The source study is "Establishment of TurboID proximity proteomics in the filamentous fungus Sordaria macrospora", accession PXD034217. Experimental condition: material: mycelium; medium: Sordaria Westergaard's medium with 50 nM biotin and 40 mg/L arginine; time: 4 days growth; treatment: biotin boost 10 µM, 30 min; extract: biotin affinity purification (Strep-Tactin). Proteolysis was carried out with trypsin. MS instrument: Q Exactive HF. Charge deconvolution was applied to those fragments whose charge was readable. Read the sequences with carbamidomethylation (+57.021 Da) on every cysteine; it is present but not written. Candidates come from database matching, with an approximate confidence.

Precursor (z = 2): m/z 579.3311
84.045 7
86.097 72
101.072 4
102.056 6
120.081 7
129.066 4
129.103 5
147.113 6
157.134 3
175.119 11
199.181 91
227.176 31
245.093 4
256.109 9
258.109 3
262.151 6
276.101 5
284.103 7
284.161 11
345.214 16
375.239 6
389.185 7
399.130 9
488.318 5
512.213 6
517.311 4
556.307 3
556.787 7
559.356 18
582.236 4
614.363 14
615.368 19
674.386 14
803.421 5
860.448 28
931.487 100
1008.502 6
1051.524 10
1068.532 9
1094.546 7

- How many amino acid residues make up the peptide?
  Residues: 11.

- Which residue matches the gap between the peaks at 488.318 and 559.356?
  The gap amounts to 71.038; the matching residue is alanine (A) at residue mass 71.037.

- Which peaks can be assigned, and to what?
  84.05 -> immonium E-H2O | 86.10 -> immonium L/I | 101.07 -> int(AG-CO) | 102.06 -> immonium E | 129.07 -> int(AG) | 175.12 -> y1+ | 199.18 -> a2+ | 227.18 -> b2+ | 258.11 -> int(AGE) | 262.15 -> y2+ | 375.24 -> y3+ | 488.32 -> y4+ | 559.36 -> y5+ | 674.39 -> y6+ | 803.42 -> y7+ | 860.45 -> y8+ | 931.49 -> y9+

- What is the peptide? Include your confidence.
  LIAGEDALISR
Posterior probability: 0.99
Other possibilities: none in contention

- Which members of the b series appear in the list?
  b2.

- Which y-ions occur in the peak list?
  y1, y2, y3, y4, y5, y6, y7, y8 and y9.

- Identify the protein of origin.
  Protein transport protein SEC31 (SMACR_06728, A0A8S8ZL78), residues 104 to 114.